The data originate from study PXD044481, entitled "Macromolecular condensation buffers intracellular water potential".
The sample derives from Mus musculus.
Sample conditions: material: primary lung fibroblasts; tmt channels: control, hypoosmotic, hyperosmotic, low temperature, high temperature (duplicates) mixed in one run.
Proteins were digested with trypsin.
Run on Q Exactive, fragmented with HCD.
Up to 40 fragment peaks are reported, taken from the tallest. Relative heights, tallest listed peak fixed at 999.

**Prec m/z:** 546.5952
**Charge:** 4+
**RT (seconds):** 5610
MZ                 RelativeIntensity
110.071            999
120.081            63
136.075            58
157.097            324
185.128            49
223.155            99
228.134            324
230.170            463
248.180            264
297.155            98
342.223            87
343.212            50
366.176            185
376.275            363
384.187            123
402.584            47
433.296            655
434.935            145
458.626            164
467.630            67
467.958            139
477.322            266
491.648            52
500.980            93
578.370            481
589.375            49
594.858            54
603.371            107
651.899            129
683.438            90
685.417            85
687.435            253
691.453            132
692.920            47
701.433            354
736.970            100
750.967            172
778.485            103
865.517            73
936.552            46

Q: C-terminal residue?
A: K, lysine.

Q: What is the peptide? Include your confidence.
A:
- [TMT6plex]-RLADK[TMT6plex]YPVVHIGK[TMT6plex] - 0.99

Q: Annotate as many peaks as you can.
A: 110.071 Imm-H; 136.075 Imm-Y; 185.128 internal-LA; 230.170 whole tag; 342.223 y(4)^2; 343.212 b(4)^2; 376.275 y(1); 402.584 b(6)^3; 433.296 y(2); 434.935 b(7)^3; 467.958 b(8)^3; 500.980 b(9)^3; 594.858 b(6)-NH3^2; 603.371 b(6)^2; 651.899 b(7)^2; 683.438 y(4); 685.417 b(4); 692.920 b(8)-NH3^2; 701.433 b(8)^2; 750.967 b(9)^2

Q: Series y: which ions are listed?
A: y1, y2 and y4.

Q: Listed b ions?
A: b4, b6, b7, b8 and b9.

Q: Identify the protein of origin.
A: Procollagen-lysine,2-oxoglutarate 5-dioxygenase 2 (Plod2, Q9R0B9), residues 149 to 161.